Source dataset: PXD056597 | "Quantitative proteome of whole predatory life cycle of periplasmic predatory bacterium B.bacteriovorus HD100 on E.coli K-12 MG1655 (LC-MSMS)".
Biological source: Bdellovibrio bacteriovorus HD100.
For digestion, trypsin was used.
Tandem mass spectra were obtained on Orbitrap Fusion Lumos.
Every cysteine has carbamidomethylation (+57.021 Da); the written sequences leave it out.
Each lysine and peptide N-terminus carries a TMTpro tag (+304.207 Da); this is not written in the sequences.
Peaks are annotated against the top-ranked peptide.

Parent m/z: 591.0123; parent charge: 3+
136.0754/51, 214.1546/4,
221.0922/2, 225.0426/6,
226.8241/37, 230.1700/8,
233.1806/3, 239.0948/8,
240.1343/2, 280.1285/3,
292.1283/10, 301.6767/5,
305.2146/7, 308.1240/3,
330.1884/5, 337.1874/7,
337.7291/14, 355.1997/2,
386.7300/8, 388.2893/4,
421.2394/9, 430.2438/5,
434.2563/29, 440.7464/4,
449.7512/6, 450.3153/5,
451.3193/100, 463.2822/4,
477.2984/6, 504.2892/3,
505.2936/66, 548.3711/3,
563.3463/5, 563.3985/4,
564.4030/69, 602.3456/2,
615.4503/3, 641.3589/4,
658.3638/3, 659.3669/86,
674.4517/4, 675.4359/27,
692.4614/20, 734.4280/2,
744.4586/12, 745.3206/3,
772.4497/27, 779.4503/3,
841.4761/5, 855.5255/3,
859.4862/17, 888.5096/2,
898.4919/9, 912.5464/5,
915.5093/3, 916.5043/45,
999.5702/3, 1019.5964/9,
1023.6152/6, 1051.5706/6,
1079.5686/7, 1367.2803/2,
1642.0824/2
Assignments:
mz,ion
451.3193,y1 +K
564.4030,y2 +L
692.4614,y3 +Q
855.5255,y4 +Y
912.5464,y5 +G
999.5702,y6 +S
434.2563,b1 +E
505.2936,b2 +A
602.3456,b3 +P
659.3669,b4 +G
772.4497,b5 +L
859.4862,b6 +S
916.5043,b7 +G
1079.5686,b8 +Y
674.4517,y3-H2O
675.4359,y3-NH3
641.3589,b4-H2O
841.4761,b6-H2O
898.4919,b7-H2O
477.2984,a2
744.4586,a5
888.5096,a7
1051.5706,a8
221.0922,int GY
292.1283,int YQ
308.1240,int SGY
355.1997,int PGLS
136.0754,immonium Y
305.2146,tag ion
Candidate peptides:
  EAPGLSGYQLK | almost certain
Modified residues: only the fixed ones | Elemental formula: C68[13C]14H133N15[15N]4O23 | Calculated monoisotopic mass: 1770.0173 Da | Matched intensity: 76% | Bond coverage: 10 of 10 | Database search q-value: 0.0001 | Species: Bdellovibrio bacteriovorus | Measured neutral mass: 1770.015 Da